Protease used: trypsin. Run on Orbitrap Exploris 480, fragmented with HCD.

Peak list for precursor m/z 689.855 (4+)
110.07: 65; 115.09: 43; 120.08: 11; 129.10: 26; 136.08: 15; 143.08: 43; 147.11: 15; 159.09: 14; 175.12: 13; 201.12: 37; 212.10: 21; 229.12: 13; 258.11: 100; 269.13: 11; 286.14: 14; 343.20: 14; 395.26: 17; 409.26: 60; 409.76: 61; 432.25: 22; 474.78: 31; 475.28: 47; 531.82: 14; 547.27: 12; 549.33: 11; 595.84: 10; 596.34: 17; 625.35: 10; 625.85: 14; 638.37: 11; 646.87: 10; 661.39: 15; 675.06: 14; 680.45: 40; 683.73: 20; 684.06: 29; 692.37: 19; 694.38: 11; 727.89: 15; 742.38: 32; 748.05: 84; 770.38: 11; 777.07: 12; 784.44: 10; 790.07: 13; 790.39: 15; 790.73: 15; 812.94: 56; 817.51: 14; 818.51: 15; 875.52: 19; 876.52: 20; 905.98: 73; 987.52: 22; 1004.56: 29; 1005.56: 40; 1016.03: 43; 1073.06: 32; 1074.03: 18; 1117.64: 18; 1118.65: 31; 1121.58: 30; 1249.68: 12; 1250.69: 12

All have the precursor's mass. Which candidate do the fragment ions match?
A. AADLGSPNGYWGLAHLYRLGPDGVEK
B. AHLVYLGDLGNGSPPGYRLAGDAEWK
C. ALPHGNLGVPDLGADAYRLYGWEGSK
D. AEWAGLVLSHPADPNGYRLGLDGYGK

Pick A, AADLGSPNGYWGLAHLYRLGPDGVEK.

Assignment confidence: firm
Peak identities: y1 = 147.11, y4 = 432.25, y5 = 547.27, y12(2+) = 692.37, y13(2+) = 727.89, y14(2+) = 784.44, y15(2+) = 812.94, y16(2+) = 905.98, y17(2+) = 987.52, y18(2+) = 1016.03, y19(2+) = 1073.06, y20(2+) = 1121.58, y20(3+) = 748.05, y21(3+) = 777.07, b2 = 143.08, b3 = 258.11, y1-H2O = 129.10, a2 = 115.09, int DL-CO = 201.12, int PN = 212.10, int DL = 229.12, int PNG = 269.13, int DLG = 286.14, imm(H) = 110.07, imm(Y) = 136.08, imm(W) = 159.09
Likely also present: TIRIPVHMIETINKLMR, charge 3, m/z 689.07; its peaks: y1 = 175.12, y5 = 661.39, b6 = 680.45, b7 = 817.51, y7 = 875.52, y8 = 1004.56, y9 = 1117.64